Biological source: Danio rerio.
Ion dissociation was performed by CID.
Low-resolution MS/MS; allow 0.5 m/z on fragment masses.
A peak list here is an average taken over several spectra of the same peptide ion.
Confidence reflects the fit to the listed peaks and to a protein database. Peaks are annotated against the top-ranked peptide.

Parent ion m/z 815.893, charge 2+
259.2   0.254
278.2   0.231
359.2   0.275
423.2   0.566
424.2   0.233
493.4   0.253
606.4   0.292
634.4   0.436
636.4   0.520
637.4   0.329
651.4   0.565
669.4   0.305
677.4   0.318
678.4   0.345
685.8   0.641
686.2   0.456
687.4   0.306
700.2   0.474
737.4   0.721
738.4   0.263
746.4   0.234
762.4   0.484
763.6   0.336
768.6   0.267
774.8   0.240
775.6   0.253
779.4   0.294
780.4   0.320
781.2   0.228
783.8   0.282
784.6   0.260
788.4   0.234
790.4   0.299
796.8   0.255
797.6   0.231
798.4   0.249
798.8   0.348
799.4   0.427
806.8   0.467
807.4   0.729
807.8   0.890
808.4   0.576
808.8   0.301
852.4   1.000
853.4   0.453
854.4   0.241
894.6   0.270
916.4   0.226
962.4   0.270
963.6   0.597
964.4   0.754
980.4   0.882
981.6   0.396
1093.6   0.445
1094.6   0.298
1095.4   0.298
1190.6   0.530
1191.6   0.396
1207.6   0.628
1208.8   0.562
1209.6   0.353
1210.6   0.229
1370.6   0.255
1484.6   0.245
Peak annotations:
423.2,y3 +M[Oxidation]EK
636.4,y5 +NV
737.4,y6 +T
852.4,y7 +D
980.4,y8 +Q
1093.6,y9 +L
1207.6,y10 +N
1370.6,y11 +Y
685.8,y11(2+)
651.4,b5
779.4,b6 +Q
894.6,b7 +D
1484.6,b12
259.2,y2-NH3
962.4,y8-H2O
634.4,b5-NH3
1190.6,b10-H2O or y10-NH3
806.8,precursor-H2O(2+)
738.4,y6 M+1
853.4,y7 M+1
981.6,y8 M+1
1094.6,y9 M+1
Peptide candidates:
1) FLYNLQDTNVM[Oxidation]EK (almost certain, 99%)
Mods: oxidation on M11; Formula: C72H111N17O24S; Theoretical neutral mass: 1629.7709 Da; Order taken from the database: F1-L2, N9-V10, M11-E12